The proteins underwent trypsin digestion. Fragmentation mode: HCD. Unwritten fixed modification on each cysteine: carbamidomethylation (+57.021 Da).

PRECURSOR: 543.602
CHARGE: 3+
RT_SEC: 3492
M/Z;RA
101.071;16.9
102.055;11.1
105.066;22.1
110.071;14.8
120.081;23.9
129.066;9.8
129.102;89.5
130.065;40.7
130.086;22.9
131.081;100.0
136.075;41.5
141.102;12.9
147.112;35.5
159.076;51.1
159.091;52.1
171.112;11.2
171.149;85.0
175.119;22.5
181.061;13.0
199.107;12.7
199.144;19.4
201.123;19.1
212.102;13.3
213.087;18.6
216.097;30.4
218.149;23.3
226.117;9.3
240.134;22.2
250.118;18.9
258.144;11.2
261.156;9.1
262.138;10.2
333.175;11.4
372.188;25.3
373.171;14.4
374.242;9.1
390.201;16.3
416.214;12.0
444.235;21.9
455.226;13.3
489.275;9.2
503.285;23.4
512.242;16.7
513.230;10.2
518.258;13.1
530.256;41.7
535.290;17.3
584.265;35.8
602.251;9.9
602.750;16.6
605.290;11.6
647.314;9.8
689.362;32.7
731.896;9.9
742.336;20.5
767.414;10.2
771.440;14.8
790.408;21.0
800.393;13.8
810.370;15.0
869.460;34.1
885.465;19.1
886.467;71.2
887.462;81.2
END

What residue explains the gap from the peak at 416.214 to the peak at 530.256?
The step is 114.042; asparagine (N) has residue mass 114.043 and matches it.

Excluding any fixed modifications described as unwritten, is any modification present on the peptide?
No, none.

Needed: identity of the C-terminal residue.
It is lysine (K).

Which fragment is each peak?
y1+ +K 147.11, y2+ +D 262.14, y3+ +Q 390.20, y4+ +L 503.29, y5+ +W 689.36, y6+ +T 790.41, y7+ +P 887.46, y7++ 444.24, b2+ +SA 159.08, b4+ +EK 416.21, b5+ +N 530.26, b7+ +PD 742.34, y1-H2O+ 129.10, y1-NH3+ 130.09, y3-H2O+ 372.19, y3-NH3+ 373.17, b5-H2O+ 512.24, b5-NH3+ 513.23, a2+ 131.08, int(PT-CO) 171.11, int(PT) 199.11, int(NP) 212.10, int(PD) 213.09, int(EK-H2O) 240.13, int(EK) 258.14, int(KNPD) 455.23, Imm-Q 101.07, Imm-E 102.06, Imm-W 159.09

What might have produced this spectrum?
{"SAEKNPDPTWLQDK": "99%"}